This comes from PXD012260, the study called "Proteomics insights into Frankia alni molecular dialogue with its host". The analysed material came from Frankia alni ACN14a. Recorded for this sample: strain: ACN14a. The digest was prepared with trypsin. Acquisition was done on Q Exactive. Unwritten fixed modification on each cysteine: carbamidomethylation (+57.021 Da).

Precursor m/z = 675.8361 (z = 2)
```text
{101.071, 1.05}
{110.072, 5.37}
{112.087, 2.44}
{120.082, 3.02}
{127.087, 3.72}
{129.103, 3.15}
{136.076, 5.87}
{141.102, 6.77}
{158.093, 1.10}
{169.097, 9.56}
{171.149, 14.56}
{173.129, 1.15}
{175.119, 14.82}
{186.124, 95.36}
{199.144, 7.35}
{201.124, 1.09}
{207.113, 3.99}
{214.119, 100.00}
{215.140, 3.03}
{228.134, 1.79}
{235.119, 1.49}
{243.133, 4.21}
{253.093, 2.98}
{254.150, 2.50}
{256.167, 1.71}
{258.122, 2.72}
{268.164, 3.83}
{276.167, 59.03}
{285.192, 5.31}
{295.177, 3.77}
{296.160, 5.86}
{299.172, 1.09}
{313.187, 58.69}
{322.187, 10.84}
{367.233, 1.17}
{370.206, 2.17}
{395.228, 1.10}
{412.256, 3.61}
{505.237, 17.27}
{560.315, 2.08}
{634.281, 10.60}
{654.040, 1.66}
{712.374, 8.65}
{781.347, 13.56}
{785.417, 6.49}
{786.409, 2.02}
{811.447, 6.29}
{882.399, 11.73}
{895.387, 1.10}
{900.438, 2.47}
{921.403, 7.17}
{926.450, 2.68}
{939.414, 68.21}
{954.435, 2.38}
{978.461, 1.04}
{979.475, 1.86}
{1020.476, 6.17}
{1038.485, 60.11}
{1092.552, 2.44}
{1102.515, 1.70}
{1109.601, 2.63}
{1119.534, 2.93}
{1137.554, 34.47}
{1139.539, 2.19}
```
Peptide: NVVVGTFEGGDTR (prob. 99%)
Modified residues: none; Error: +0.1 ppm; Matched intensity: 83%; Bond coverage: 9 of 12; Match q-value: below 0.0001; Taxon: Frankia alni; Measured neutral mass: 1349.658 Da; Stretches of unproven order: N1-V2, G9-D11
Assignments:
```text
{101.071, 1.05} (none)
{110.072, 5.37} (none)
{112.087, 2.44} (immonium R-NH3)
{120.082, 3.02} (immonium F)
{127.087, 3.72} (none)
{129.103, 3.15} (none)
{136.076, 5.87} (none)
{141.102, 6.77} (none)
{158.093, 1.10} (y1-NH3)
{169.097, 9.56} (none)
{171.149, 14.56} (internal VV-CO)
{173.129, 1.15} (none)
{175.119, 14.82} (y1)
{186.124, 95.36} (a2)
{199.144, 7.35} (internal VV)
{201.124, 1.09} (none)
{207.113, 3.99} (none)
{214.119, 100.00} (b2)
{215.140, 3.03} (none)
{228.134, 1.79} (none)
{235.119, 1.49} (none)
{243.133, 4.21} (none)
{253.093, 2.98} (none)
{254.150, 2.50} (none)
{256.167, 1.71} (internal VVG)
{258.122, 2.72} (none)
{268.164, 3.83} (none)
{276.167, 59.03} (y2)
{285.192, 5.31} (a3)
{295.177, 3.77} (b3-H2O)
{296.160, 5.86} (b3-NH3)
{299.172, 1.09} (none)
{313.187, 58.69} (b3)
{322.187, 10.84} (none)
{367.233, 1.17} (none)
{370.206, 2.17} (none)
{395.228, 1.10} (b4-NH3)
{412.256, 3.61} (b4)
{505.237, 17.27} (y5)
{560.315, 2.08} (none)
{634.281, 10.60} (y6)
{654.040, 1.66} (none)
{712.374, 8.65} (none)
{781.347, 13.56} (y7)
{785.417, 6.49} (none)
{786.409, 2.02} (none)
{811.447, 6.29} (none)
{882.399, 11.73} (y8)
{895.387, 1.10} (none)
{900.438, 2.47} (none)
{921.403, 7.17} (y9-H2O)
{926.450, 2.68} (none)
{939.414, 68.21} (y9)
{954.435, 2.38} (none)
{978.461, 1.04} (none)
{979.475, 1.86} (none)
{1020.476, 6.17} (y10-H2O)
{1038.485, 60.11} (y10)
{1092.552, 2.44} (none)
{1102.515, 1.70} (none)
{1109.601, 2.63} (none)
{1119.534, 2.93} (y11-H2O)
{1137.554, 34.47} (y11)
{1139.539, 2.19} (none)
```